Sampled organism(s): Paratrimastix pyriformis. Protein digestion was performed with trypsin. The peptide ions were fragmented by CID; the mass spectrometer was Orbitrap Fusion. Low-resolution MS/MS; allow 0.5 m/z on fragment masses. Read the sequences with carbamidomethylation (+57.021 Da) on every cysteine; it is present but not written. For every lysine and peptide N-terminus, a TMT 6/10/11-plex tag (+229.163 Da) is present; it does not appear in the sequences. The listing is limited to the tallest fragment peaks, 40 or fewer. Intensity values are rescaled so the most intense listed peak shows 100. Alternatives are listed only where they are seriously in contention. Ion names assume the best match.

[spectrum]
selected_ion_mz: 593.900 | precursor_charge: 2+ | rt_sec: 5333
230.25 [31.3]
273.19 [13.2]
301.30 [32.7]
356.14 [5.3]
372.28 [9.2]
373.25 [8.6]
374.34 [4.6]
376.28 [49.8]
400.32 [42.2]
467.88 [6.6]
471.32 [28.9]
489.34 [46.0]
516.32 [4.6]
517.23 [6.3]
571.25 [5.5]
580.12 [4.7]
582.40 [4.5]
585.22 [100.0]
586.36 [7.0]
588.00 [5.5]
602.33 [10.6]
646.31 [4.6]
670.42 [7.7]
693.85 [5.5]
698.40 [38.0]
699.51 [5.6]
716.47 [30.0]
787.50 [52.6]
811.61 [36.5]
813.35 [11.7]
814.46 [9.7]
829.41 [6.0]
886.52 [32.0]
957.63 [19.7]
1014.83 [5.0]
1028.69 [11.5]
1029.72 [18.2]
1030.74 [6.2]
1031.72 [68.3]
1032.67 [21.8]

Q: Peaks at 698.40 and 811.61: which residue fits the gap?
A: The observed gap, 113.21, agrees with the residue mass of leucine or isoleucine (L/I), 113.08.

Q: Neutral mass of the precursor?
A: The m/z less the proton mass (1.00728), all multiplied by 2, is 1185.785 Da.

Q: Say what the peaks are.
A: 376.28 [y_1 +K], 489.34 [y_2 +I], 602.33 [y_3 +L], 716.47 [y_5 +GG], 829.41 [y_6 +I], 471.32 [b_2 +QI], 698.40 [b_5 +GGL], 811.61 [b_6 +I], 670.42 [a_5], 585.22 [p-H2O^2]

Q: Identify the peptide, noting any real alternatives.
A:
1) QIGGLIK (95%)